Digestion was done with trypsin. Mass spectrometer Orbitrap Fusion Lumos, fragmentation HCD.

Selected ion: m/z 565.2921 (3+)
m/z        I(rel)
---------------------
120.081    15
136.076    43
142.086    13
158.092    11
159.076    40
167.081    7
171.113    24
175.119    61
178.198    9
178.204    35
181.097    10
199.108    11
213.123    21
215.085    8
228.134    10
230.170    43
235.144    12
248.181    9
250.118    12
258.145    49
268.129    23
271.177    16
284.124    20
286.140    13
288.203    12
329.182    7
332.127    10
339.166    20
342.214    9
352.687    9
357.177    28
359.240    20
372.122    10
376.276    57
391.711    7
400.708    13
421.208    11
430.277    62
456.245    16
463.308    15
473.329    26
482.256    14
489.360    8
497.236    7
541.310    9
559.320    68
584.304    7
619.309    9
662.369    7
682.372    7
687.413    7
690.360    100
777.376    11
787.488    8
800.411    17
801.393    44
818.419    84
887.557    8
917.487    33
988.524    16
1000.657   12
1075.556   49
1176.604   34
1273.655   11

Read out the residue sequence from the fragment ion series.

The neutral mass of the precursor (m/z 565.2921, 3+) is 1692.854 Da.

The y series goes from the C-terminus, and its starting value is water plus a proton (19.018):
y1 175.119: +156.101 = R
y2 288.203: +113.084 = L/I
y3 359.240: +71.037 = A
y4 430.277: +71.037 = A
y5 559.320: +129.043 = E
y6 690.360: +131.040 = M
y7 818.419: +128.059 = Q
y8 917.487: +99.068 = V
y9 988.524: +71.037 = A
y10 1075.556: +87.032 = S
y11 1176.604: +101.048 = T
y12 1273.655: +97.051 = P
Remaining mass between the last y ion and MH+: 420.21 = a gap (residues unknown)

b ions in order from the N-terminus, measured from a proton (1.007):
b2 159.076: +158.069 = a gap (could be A + S, or G + T, in either order)
b3 258.145: +99.069 = V
b4 421.208: +163.063 = Y
b6 619.309: +198.101 = a gap (could be P + T, in either order)
b8 777.376: +158.067 = a gap (could be A + S, or G + T, in either order)

Reading, N- to C-terminus: <gap 158.069>VYPTSAVQMEAALR (unresolved stretches are given as masses). L = Leu or Ile.

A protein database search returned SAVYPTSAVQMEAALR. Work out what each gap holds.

158.069: SA, 158.069 by calculation
The peptide's calculated mass is 1692.851 Da.

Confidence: 99%
Annotation: y1 (175.119), y2 (288.203), y3 (359.240), y4 (430.277), y5 (559.320), y6 (690.360), y7 (818.419), y8 (917.487), y9 (988.524), y10 (1075.556), y11 (1176.604), y12 (1273.655), b2 (159.076), b3 (258.145), b4 (421.208), b6 (619.309), b8 (777.376), y1-NH3 (158.092), y2-NH3 (271.177), y3-NH3 (342.214), y5-H2O (541.310), y7-H2O (800.411), y7-NH3 (801.393), y7-H2O++ (400.708), int AV (171.113), int PT-H2O (181.097), int PT (199.108), int VQ (228.134), int PTS-H2O (268.129), int PTS (286.140), int MEA (332.127), int PTSA (357.177), int PTSAV (456.245), int PTSAVQ (584.304), immonium Y (136.076)